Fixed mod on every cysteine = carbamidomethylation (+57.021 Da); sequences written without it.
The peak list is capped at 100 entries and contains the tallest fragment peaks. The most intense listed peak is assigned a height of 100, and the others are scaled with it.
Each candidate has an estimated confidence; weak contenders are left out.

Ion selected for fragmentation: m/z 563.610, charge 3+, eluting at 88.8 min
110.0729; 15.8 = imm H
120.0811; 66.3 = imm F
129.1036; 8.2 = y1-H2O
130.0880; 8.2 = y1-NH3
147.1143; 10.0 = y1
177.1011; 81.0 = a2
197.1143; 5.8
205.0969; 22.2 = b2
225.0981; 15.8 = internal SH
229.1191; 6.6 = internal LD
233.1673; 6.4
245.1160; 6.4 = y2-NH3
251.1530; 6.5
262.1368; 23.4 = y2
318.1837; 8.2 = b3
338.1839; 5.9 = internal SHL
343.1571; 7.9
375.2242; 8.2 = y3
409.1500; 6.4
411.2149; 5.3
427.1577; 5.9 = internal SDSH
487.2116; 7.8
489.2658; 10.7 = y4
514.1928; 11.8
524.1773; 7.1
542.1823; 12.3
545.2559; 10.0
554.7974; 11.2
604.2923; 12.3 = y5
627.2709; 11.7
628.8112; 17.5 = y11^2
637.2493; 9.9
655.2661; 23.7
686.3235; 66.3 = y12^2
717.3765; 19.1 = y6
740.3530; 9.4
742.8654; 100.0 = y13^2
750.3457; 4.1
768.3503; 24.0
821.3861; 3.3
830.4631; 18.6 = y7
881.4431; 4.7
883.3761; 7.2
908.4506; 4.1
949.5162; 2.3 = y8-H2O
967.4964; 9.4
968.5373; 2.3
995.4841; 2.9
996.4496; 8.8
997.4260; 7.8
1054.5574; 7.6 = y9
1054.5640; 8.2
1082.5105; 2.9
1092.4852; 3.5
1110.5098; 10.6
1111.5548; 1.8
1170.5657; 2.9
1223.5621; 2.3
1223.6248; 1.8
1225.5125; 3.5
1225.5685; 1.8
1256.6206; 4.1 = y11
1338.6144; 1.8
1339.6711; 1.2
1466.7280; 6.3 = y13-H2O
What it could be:
1) GFLDSDSHLLDNIDK (high, 99%)
Modified residues: none
Molecular formula: C73H113N19O27
Matched intensity: 67%
Bond coverage: 11 of 14
Precursor neutral mass: 1687.808 Da

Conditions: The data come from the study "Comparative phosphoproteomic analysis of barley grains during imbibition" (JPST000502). Sample conditions: organism: Hordeum vulgare; strain: Golden Promise; material: embryo; extract: phosphopeptide enrichment (HAMMOC, titania). Peptides were generated by digestion with trypsin. MS instrument: TripleTOF 5600.